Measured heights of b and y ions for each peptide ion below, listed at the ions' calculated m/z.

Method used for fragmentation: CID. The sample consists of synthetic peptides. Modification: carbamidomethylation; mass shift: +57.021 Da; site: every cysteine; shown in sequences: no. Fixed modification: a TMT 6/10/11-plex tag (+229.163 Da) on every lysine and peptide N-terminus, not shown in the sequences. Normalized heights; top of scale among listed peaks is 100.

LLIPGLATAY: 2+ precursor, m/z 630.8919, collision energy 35
<peaks>
253.118/7 = y2
354.166/7 = y3
425.203/13 = y4
569.422/100 = b3
692.361/87 = y7
836.581/27 = b6
907.618/20 = b7
1008.665/13 = b8
</peaks>

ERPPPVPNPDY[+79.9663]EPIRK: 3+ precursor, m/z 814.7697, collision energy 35
<peaks>
359.213/11 = b1
371.760/25 = y4^2
376.276/16 = y1
403.740/4 = b5^2
436.282/2 = y5^2
453.274/11 = b6^2
501.800/3 = b7^2
515.314/55 = b2
532.377/4 = y2
557.797/100 = y6^2
558.822/28 = b8^2
607.348/3 = b9^2
612.367/2 = b3
615.310/7 = y7^2
645.461/1 = y3
663.836/51 = y8^2
664.862/52 = b10^2
709.419/1 = b4
720.858/32 = y9^2
742.514/10 = y4
769.384/91 = y10^2
786.376/1 = b11^2
806.472/8 = b5
818.919/6 = y11^2
850.898/5 = b12^2
867.445/17 = y12^2
905.541/42 = b6
915.971/87 = y13^2
955.966/12 = b14^2
964.498/72 = y14^2
1002.593/6 = b7
1034.017/6 = b15^2
1042.548/15 = y15^2
1114.586/14 = y6
1116.636/17 = b8
1213.689/3 = b9
1229.613/2 = y7
1326.666/5 = y8
1328.716/41 = b10
1440.709/2 = y9
1537.761/6 = y10
1700.788/3 = b12
</peaks>

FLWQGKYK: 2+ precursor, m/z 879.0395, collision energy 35
<peaks>
376.276/27 = y1
377.239/62 = b1
477.313/9 = y4^2
490.323/68 = b2
539.339/34 = y2
541.342/9 = y5^2
609.874/18 = b6^2
634.382/34 = y6^2
676.402/58 = b3
690.924/35 = y7^2
691.405/42 = b7^2
804.461/62 = b4
861.482/22 = b5
896.597/15 = y3
953.618/100 = y4
1081.677/55 = y5
1218.740/25 = b6
1267.756/90 = y6
1380.840/49 = y7
1381.803/47 = b7
</peaks>

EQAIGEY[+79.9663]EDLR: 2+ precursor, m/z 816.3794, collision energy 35
<peaks>
288.203/57 = y2
359.213/14 = b1
403.230/7 = y3
452.676/2 = y6^2
487.271/29 = b2
532.273/2 = y4
558.308/46 = b3
573.247/2 = y9^2
637.277/1 = y10^2
671.393/74 = b4
728.414/15 = b5
775.302/35 = y5
857.457/28 = b6
904.345/3 = y6
961.366/71 = y7
1074.450/23 = y8
1100.486/5 = b7
1145.487/20 = y9
1229.529/12 = b8
1273.546/3 = y10
1344.556/100 = b9
1457.640/20 = b10
</peaks>

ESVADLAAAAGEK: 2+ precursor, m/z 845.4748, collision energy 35
<peaks>
359.213/10 = b1
376.276/16 = y1
446.245/12 = b2
505.318/4 = y2
545.313/13 = b3
562.340/25 = y3
616.350/12 = b4
633.377/26 = y4
704.414/26 = y5
731.377/100 = b5
775.451/29 = y6
844.461/1 = b6
846.488/2 = y7
915.498/29 = b7
959.572/62 = y8
986.536/26 = b8
1057.573/21 = b9
1074.599/15 = y9
1128.610/14 = b10
1145.636/20 = y10
1185.631/3 = b11
1244.705/5 = y11
1314.674/9 = b12
1331.737/11 = y12
</peaks>

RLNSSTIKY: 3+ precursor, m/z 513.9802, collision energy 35
<peaks>
182.081/7 = y1
193.639/5 = b1^2
250.181/2 = b2^2
307.203/13 = b3^2
350.719/9 = b4^2
377.239/5 = y4^2
386.271/18 = b1
394.235/18 = b5^2
444.759/62 = b6^2
464.271/2 = y6^2
499.355/25 = b2
501.301/31 = b7^2
539.339/100 = y2
613.398/4 = b3
652.423/40 = y3
679.930/11 = b8^2
753.471/27 = y4
787.462/2 = b5
840.503/13 = y5
888.510/11 = b6
927.535/4 = y6
1001.594/5 = b7
1041.578/2 = y7
</peaks>

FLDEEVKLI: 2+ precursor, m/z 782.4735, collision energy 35
<peaks>
377.239/20 = b1
490.323/15 = b2
602.444/20 = y3
605.350/96 = b3
660.384/100 = b7^2
701.512/22 = y4
716.926/84 = b8^2
734.392/16 = b4
830.555/17 = y5
863.435/30 = b5
959.597/84 = y6
962.503/19 = b6
1074.624/29 = y7
1187.708/26 = y8
</peaks>

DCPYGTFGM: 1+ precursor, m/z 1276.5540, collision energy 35
<peaks>
505.228/53 = b2
602.281/15 = b3
675.281/2 = y6
765.344/70 = b4
772.333/22 = y7
822.365/67 = b5
923.413/100 = b6
932.364/28 = y8
1070.481/99 = b7
1127.503/83 = b8
</peaks>

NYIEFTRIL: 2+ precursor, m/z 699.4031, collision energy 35
<peaks>
245.186/1 = y2
344.213/12 = b1
401.287/2 = y3
502.335/5 = y4
507.276/16 = b2
577.314/100 = b7^2
620.361/24 = b3
633.856/22 = b8^2
649.403/31 = y5
749.403/46 = b4
778.446/13 = y6
891.530/16 = y7
896.472/18 = b5
997.519/8 = b6
1054.593/15 = y8
1153.620/1 = b7
</peaks>

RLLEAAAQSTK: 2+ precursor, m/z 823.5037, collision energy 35
<peaks>
376.276/34 = y1
386.271/19 = b1
442.282/2 = b6^2
477.323/19 = y2
477.800/3 = b7^2
499.355/6 = b2
517.788/1 = y8^2
541.830/7 = b8^2
564.355/39 = y3
574.330/1 = y9^2
585.346/4 = b9^2
612.439/16 = b3
630.872/3 = y10^2
635.869/2 = b10^2
692.414/21 = y4
741.482/86 = b4
763.451/32 = y5
812.519/7 = b5
834.488/22 = y6
883.556/16 = b6
905.525/100 = y7
954.593/16 = b7
1034.568/21 = y8
1082.652/26 = b8
1147.652/21 = y9
1169.684/9 = b9
1260.736/41 = y10
1270.732/18 = b10
</peaks>